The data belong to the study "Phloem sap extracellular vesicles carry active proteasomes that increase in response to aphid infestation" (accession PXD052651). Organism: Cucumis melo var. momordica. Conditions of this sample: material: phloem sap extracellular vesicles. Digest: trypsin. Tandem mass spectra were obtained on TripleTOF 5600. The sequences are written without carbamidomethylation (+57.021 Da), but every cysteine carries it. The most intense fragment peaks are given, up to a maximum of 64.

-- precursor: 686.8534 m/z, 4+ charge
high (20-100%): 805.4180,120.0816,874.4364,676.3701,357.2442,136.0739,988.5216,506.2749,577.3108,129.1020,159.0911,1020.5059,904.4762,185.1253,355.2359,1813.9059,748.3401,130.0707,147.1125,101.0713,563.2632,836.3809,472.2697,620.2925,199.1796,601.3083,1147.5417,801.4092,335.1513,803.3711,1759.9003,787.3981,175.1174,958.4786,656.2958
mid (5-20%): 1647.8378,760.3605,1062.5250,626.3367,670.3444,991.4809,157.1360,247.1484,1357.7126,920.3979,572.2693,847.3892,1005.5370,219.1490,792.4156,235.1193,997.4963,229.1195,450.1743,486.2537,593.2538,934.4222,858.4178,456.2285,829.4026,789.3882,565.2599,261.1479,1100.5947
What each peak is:
ion	m/z
y7	874.4364
y3	357.2442
imm(Y)	136.0739
y1-H2O	129.1020
imm(W)	159.0911
y1	147.1125
y4	472.2697
y5	601.3083
b7	801.4092
y6	787.3981
y9	1100.5947
Top hit: KPVSHHDPYPHSYVLISWEDPLK, highly likely
Modified residues: none
Formula: C129H186N32O35
Theoretical neutral mass: 2743.3758 Da
Error: +3.2 ppm
Explained intensity: 23%
Bonds covered: 8 of 22
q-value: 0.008
Protein match: Cystatin Hv-CPI6 (E5676_scaffold836G00250, A0A5A7SX36)
Protein positions: 78-100
Measured neutral mass: 2743.384 Da
Order taken from the database: K1-D7, P8-V14, P21-L22